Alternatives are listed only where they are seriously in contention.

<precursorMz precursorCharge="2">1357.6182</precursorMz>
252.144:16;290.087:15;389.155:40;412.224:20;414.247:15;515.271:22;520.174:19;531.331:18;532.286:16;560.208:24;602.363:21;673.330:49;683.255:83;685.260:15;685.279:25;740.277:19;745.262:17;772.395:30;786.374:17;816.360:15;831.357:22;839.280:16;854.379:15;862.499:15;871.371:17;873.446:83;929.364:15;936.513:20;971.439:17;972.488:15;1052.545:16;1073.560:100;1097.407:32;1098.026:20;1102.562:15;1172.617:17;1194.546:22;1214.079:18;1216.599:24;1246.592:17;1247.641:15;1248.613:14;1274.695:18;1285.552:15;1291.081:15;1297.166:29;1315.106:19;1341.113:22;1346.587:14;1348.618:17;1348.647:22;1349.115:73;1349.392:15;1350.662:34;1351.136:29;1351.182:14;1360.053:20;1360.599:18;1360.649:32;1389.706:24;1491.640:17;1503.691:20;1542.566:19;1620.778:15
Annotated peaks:
y6 673.330
y7 +V 772.395
y8 +T 873.446
y10 +SL 1073.560
y11 +V 1172.617
y20^2 1098.026
b3 +C(+71.04)DV 389.155
b5 +MY 683.255
b6 +G 740.277
b9 +IED 1097.407
precursor-H2O^2 1348.618
precursor-NH3^2 1349.115
Peptide matches: {"C(+71.04)DVMYGIEDTQDTVSLTVDGVVFH": 0.90}
Modified residues: propionamide on C1
Elemental formula: C117H180N28O42S2
Monoisotopic mass: 2713.2251 Da
Explained intensity: 37%
From protein: Versican core protein (VCAN, P13611)
Measured neutral mass: 2713.222 Da

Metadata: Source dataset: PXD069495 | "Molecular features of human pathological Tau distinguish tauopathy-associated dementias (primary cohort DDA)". Source organism: Homo sapiens. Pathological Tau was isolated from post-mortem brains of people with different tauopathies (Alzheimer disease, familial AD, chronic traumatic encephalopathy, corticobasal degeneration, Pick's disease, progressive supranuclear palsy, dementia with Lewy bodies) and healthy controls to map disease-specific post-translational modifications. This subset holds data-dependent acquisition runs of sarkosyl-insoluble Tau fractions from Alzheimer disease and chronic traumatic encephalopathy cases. The sample: material: cerebral cortex; clinical group: chronic traumatic encephalopathy; extract: sarkosyl-insoluble fraction. Proteins were digested with trypsin. Spectra were acquired on timsTOF Pro.